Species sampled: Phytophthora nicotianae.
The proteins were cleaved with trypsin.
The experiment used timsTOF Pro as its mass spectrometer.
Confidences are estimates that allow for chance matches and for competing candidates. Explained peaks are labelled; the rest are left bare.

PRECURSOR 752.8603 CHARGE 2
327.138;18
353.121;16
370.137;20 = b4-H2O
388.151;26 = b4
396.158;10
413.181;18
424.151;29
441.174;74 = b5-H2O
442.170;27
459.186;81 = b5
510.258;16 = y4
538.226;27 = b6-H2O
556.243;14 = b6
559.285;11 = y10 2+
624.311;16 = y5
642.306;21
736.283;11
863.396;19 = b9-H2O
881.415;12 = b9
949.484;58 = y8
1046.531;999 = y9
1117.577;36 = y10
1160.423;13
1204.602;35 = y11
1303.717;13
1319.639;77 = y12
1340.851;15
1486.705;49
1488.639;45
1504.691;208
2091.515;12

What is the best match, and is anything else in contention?
NADSAPPEVNSFTR (high)